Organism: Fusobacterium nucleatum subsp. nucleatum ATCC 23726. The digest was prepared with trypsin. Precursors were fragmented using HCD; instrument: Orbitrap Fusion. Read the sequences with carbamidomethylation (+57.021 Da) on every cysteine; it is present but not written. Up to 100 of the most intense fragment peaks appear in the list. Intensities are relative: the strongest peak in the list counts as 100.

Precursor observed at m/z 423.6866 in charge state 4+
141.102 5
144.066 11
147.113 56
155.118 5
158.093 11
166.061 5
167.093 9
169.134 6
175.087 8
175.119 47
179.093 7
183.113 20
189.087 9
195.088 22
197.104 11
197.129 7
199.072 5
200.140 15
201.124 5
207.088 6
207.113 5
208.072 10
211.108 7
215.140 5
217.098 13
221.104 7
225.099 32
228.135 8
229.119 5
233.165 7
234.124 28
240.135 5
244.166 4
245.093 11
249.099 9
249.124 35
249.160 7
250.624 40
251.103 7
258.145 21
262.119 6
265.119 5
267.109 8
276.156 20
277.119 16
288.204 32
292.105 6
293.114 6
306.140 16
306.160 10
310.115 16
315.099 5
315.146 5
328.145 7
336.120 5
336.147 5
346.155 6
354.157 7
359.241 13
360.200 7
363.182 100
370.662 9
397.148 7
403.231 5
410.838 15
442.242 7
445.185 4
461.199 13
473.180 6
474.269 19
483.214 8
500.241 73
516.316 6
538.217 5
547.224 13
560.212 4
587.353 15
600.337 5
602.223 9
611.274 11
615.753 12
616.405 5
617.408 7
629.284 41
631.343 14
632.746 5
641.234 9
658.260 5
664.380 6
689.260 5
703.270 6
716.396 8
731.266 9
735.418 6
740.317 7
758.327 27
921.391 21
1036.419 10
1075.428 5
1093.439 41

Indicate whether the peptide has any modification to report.
Nope.

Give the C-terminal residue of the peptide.
Arginine, symbol R.

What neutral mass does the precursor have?
1690.717 Da, i.e. (m/z − 1.00728) × 4.

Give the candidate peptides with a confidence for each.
{"LNFSHGDYEEHGMR": "99%"}

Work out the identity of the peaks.
363.18 -> y3; 500.24 -> y4; 175.12 -> y1; 629.28 -> y5; 1093.44 -> y9; 250.62 -> y4++; 225.10 -> int(SH); 234.12 -> int(NF-CO); 758.33 -> y6; 195.09 -> int(HG); 921.39 -> y7; 306.14 -> y5-H2O++; 310.12 -> int(HGD); 200.14 -> a2; 410.84 -> y10+++; 547.22 -> y9++; 461.20 -> y7++; 615.75 -> y10++; 197.10 -> int(SH-CO); 611.27 -> y5-H2O; 158.09 -> y1-NH3; 306.16 -> y2; 1036.42 -> y8; 167.09 -> int(HG-CO); 370.66 -> y6-H2O++; 249.10 -> int(EH-H2O); 228.14 -> b2; 267.11 -> int(EH); 483.21 -> y4-NH3; 211.11 -> b2-NH3; 740.32 -> y6-H2O; 397.15 -> int(SHGD); 346.16 -> y3-NH3; 262.12 -> int(NF); 473.18 -> int(HGDY); 293.11 -> int(YE); 207.09 -> int(SH-H2O); 265.12 -> int(YE-CO); 315.15 -> y5++; 336.12 -> int(GDY); 1075.43 -> y9-H2O; 538.22 -> y9-H2O++

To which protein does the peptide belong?
Pyruvate kinase (pyk, D5RFQ4), residues 36 to 49.